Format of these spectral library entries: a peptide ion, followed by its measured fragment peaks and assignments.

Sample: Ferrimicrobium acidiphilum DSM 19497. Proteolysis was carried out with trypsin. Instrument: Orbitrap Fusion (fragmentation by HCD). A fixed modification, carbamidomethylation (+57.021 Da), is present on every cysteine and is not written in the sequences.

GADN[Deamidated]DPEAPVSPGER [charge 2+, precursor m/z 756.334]
129.066,29 [b2];
136.473,14;
153.219,18;
164.475,18;
166.718,15;
173.396,120;
175.118,16 [y1];
176.732,14;
199.109,21 [internal PE-28];
207.518,17;
227.103,69 [internal PE];
231.062,35 [internal DN[Deamidated]];
244.093,66 [b3];
273.871,19;
298.140,95 [internal PEA];
325.501,22;
341.110,33 [b4-18];
346.089,79 [internal DN[Deamidated]D];
359.119,52 [b4];
417.122,18;
456.135,27 [b5-18];
457.156,31 [internal N[Deamidated]DPE];
458.237,188 [y4];
474.147,113 [b5];
519.767,207 [y10^2+];
541.224,28;
545.268,140 [y5];
644.333,30 [y6];
700.245,49 [b7];
741.262,18;
741.392,999 [y7];
742.527,20;
753.263,38 [b8-18];
771.281,179 [b8];
812.429,311 [y8];
869.012,21;
941.469,99 [y9];
1038.525,735 [y10];
1038.774,32;
1153.552,75 [y11];
1208.852,23;
1268.574,40 [y12]
Probability correct: 99%

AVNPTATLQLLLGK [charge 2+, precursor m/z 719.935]
131.189,33;
143.118,223 [a2];
171.113,230 [b2];
173.408,179;
180.198,33;
199.108,51 [internal PT];
204.135,97 [y2];
211.614,39;
214.120,50 [internal VN];
285.156,215 [b3];
317.219,163 [y3];
430.303,61 [y4];
520.332,103 [y10-18^2+];
543.394,83;
568.855,54 [y11-18^2+];
577.864,561 [y11^2+];
617.863,97;
625.879,260 [y12-18^2+];
634.884,221 [y12^2+];
671.444,89 [y6];
685.101,52;
748.464,54;
784.529,97 [y7];
885.580,301 [y8];
886.567,59;
956.617,308 [y9];
1009.580,52 [b10];
1057.665,210 [y10];
1058.682,59;
1154.717,999 [y11];
1268.759,196 [y12];
1378.801,83
Probability correct: 99%

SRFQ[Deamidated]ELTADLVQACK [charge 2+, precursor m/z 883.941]
147.215,73;
173.381,131;
173.399,844;
175.118,116;
183.149,83;
185.920,70;
196.492,67;
295.272,84;
307.143,205 [y2];
378.179,213 [y3];
469.239,173;
488.233,85;
506.236,109 [y4];
547.285,115;
574.783,122;
583.296,999;
603.390,89;
605.307,98 [y5];
631.822,394;
648.330,277;
649.307,109;
674.369,141;
688.362,582;
709.015,81;
715.863,83;
718.388,105 [y6];
722.375,102;
723.909,102;
729.395,120;
734.414,93;
737.900,448;
747.399,252;
794.444,170;
800.417,149;
838.438,133;
848.444,465;
875.428,191 [precursor-17^2+];
934.452,114 [b8];
937.465,157;
976.501,283;
977.520,109;
1049.487,443 [b9];
1050.519,252;
1063.535,805;
1070.490,115;
1124.571,164;
1162.570,293 [b10];
1165.583,474;
1176.617,613;
1233.635,153;
1259.554,174;
1261.641,504 [b11];
1262.161,173;
1275.678,457;
1376.710,117;
1389.713,324 [b12];
1432.728,154;
1460.736,285 [b13];
1485.821,320;
1523.803,145;
1600.838,164;
1601.794,99;
1620.776,91 [b14]
Probability correct: 90%